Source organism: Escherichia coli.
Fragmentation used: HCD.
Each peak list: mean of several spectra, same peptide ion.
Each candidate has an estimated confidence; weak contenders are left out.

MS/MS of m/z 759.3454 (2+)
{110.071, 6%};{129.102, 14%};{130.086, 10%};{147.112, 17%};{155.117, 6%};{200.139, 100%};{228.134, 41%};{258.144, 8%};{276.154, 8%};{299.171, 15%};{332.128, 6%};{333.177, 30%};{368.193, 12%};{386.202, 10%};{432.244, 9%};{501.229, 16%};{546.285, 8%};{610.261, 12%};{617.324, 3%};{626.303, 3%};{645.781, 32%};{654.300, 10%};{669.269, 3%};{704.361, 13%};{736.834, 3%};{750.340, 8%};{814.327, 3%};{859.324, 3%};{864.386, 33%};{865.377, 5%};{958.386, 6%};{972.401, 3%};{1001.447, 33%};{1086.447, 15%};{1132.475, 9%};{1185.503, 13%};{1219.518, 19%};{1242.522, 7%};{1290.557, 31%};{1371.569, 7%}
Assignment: (+57.02)-GIASMHC(+57.02)SANVGEK
Match confidence: firm, 99%
Mods: carbamidomethylation on the N-terminus and carbamidomethylation on C7
Molecular formula: C60H100N20O22S2
Theoretical neutral mass: 1516.6762 Da
Share of listed intensity explained: 95%
From protein: Phosphoenolpyruvate carboxykinase (ATP) (pckA, P22259)
Position in protein: 227-240
Peak assignments: 147.11 = y1+, 276.15 = y2+, 333.18 = y3+, 432.24 = y4+, 546.29 = y5+, 617.32 = y6+, 704.36 = y7+, 864.39 = y8+, 1001.45 = y9+, 501.23 = y9++, 1132.48 = y10+, 1219.52 = y11+, 610.26 = y11++, 1290.56 = y12+, 645.78 = y12++, 228.13 = b2+, 299.17 = b3+, 386.20 = b4+, 654.30 = b6+, 814.33 = b7+, 972.40 = b9+, 1086.45 = b10+, 1185.50 = b11+, 1242.52 = b12+, 1371.57 = b13+, 129.10 = y1-H2O+, 130.09 = y1-NH3+, 258.14 = y2-H2O+, 368.19 = b4-H2O+, 200.14 = a2+, 626.30 = a6+, 750.34 = p-H2O++, 110.07 = immonium H, 865.38 = y8+ isotope